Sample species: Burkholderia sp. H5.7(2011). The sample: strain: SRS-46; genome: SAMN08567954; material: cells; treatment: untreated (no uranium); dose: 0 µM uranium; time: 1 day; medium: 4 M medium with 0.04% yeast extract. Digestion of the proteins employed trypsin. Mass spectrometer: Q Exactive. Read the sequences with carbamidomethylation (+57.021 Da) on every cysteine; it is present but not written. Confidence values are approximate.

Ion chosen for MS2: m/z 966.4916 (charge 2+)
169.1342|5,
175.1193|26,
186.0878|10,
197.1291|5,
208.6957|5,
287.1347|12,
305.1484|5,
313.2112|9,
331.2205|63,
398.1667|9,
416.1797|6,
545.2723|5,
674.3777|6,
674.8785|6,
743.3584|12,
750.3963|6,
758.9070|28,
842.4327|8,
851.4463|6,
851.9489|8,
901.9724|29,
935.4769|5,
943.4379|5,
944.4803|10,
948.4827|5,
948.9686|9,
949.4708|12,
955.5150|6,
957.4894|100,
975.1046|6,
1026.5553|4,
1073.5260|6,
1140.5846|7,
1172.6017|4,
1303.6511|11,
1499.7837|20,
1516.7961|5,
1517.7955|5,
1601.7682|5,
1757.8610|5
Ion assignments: 169.1342 -> PV-28 internal | 175.1193 -> y1 | 186.0878 -> GQ internal | 197.1291 -> PV internal | 287.1347 -> TGQ internal | 313.2112 -> y2-18 | 331.2205 -> y2 | 398.1667 -> b4-18 | 416.1797 -> b4 | 545.2723 -> PVYNA internal | 743.3584 -> y5-17 | 750.3963 -> y12-17^2 | 758.9070 -> y12^2 | 842.4327 -> y6-17 | 851.4463 -> y14^2 | 851.9489 -> y14^2 isotope | 901.9724 -> y15^2 | 955.5150 -> y7-17 | 957.4894 -> prec-18^2 | 1026.5553 -> y8-17 | 1073.5260 -> b10 | 1140.5846 -> y9-17 | 1172.6017 -> b11 | 1303.6511 -> y10-17 | 1499.7837 -> y12-17 | 1516.7961 -> y12 | 1517.7955 -> y12 isotope | 1601.7682 -> b14 | 1757.8610 -> b15
Best match: ETGQPVYNAIVWQDRR (prob. 0.90)
Modifications: none
Elemental formula: C85H130N26O26
Calculated mass: 1930.9650 Da
Mass error: +1.9 ppm
Intensity explained: 85%
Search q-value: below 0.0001
Neutral mass: 1930.969 Da
Order taken from the database: G3-Q4, P5-I10, W12-D14